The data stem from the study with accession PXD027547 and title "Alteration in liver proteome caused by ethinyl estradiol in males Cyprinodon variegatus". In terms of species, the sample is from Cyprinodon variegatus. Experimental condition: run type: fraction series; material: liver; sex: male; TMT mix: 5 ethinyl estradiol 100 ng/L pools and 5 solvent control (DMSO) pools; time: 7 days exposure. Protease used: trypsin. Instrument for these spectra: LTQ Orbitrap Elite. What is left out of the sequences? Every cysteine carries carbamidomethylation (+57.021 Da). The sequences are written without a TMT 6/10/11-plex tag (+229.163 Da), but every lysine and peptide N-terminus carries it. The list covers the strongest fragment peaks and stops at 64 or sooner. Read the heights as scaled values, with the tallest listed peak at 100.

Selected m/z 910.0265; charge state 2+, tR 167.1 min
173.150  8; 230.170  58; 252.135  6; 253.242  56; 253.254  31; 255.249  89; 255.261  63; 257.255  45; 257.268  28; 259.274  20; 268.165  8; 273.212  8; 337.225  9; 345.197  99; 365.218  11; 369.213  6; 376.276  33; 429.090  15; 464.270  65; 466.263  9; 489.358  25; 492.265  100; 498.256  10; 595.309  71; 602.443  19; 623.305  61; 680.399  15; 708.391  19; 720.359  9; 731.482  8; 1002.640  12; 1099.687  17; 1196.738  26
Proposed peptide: DFMPPGLTEIIK, 99%
Chemical formula: C79[13C]8H141N15[15N]2O22S; Share of listed intensity explained: 62%; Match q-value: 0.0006; Observed mass: 1818.038 Da; Order not shown by the fragments: G6-T8
Interpreted peaks: 376.276 is y1; 489.358 is y2; 602.443 is y3; 731.482 is y4; 1002.640 is y7; 1099.687 is y8; 1196.738 is y9; 345.197 is b1; 492.265 is b2; 623.305 is b3; 720.359 is b4; 464.270 is a2; 595.309 is a3; 252.135 is internal PPG; 268.165 is internal PGL; 365.218 is internal PPGL; 369.213 is internal PGLT; 466.263 is internal PPGLT; 498.256 is internal PGLTE; 230.170 is cleaved tag